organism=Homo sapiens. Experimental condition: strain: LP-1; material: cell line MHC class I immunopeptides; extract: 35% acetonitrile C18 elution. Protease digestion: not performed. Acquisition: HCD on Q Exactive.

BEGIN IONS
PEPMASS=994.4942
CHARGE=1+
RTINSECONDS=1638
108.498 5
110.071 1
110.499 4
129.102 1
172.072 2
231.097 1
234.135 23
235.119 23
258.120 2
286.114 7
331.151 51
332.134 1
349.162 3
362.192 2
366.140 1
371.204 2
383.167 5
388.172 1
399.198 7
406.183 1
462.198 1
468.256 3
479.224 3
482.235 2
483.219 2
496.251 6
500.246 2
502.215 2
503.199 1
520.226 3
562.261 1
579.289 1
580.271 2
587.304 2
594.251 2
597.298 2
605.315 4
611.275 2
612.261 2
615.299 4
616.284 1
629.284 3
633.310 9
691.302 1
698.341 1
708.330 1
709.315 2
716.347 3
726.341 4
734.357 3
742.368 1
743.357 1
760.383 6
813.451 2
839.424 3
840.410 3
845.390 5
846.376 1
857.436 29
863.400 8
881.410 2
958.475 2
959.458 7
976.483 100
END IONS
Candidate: HPNGNITEL (prob. 0.99)
Mods: none | Chemical formula: C42H67N13O15 | Intensity explained: 64% | Backbone bonds with an ion: 8 of 8 | From protein: Staphylococcal nuclease domain-containing protein 1 (SND1, Q7KZF4) | Residues: 279-287 | Residues the ladder does not order: none
Peak assignments: y3 at 362.192, y7 at 760.383, y8 at 857.436, b2 at 235.119, b3 at 349.162, b4 at 406.183, b5 at 520.226, b6 at 633.310, b7 at 734.357, b8 at 863.400, y7-H2O at 742.368, y7-NH3 at 743.357, y8-H2O at 839.424, y8-NH3 at 840.410, b4-H2O at 388.172, b5-H2O at 502.215, b5-NH3 at 503.199, b6-H2O at 615.299, b6-NH3 at 616.284, b7-H2O at 716.347, b8-H2O at 845.390, b8-NH3 at 846.376, a6 at 605.315, prec-H2O at 976.483, internal NG at 172.072, internal TE at 231.097, internal NGN at 286.114, internal PNGN at 383.167, internal NGNI at 399.198, internal PNGNI at 496.251, internal PNGNIT at 597.298, H immonium at 110.071